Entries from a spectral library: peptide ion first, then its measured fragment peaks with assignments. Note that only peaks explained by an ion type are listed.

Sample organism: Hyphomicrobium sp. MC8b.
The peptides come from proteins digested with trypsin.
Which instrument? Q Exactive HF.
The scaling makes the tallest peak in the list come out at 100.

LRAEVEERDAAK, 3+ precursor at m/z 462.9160
102.055 (10.2) imm. E,
112.087 (6.4) imm. R-NH3,
129.102 (64.8) y1-H2O,
130.086 (67.8) y1-NH3,
147.113 (28.5) y1,
201.087 (3.0) internal AE,
201.124 (2.6) y2-NH3,
218.151 (4.9) y2,
253.166 (28.3) b2-NH3,
270.193 (8.9) b2,
272.136 (2.8) internal RD,
289.186 (3.6) y3,
341.230 (2.6) b3,
401.179 (8.8) internal ERD,
442.277 (8.3) a4,
470.270 (35.2) b4,
472.215 (3.5) internal ERDA,
492.267 (16.1) b8(2+),
541.268 (3.3) b9-NH3(2+),
541.349 (3.8) a5,
549.781 (100.0) b9(2+),
569.343 (11.8) b5,
585.300 (23.6) b10(2+),
620.819 (8.8) b11(2+),
670.388 (9.8) a6,
680.375 (2.7) b6-H2O,
698.383 (24.7) b6,
799.433 (3.5) a7,
827.423 (12.5) b7,
1081.529 (8.1) b9-NH3
Estimated confidence: 99%

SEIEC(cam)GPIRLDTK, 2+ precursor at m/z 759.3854
129.102 (41.1) y1-H2O,
130.086 (13.8) y1-NH3,
133.043 (3.3) imm. C(cam),
147.112 (21.8) y1,
189.087 (41.5) a2,
217.082 (100.0) b2,
230.150 (6.5) y2-H2O,
243.133 (13.5) internal EI,
248.160 (54.7) y2,
312.154 (6.3) b3-H2O,
330.165 (25.7) b3,
459.205 (3.4) b4,
530.279 (3.7) y9(2+),
632.372 (10.4) y5,
842.514 (23.0) y7,
881.522 (5.7) y8-H2O,
899.535 (44.5) y8,
1041.542 (6.1) y9-H2O,
1042.516 (15.9) b9,
1059.561 (52.2) y9,
1170.571 (17.0) y10-H2O,
1188.587 (57.5) y10,
1270.603 (44.7) b11,
1301.680 (12.2) y11
Estimated confidence: 99%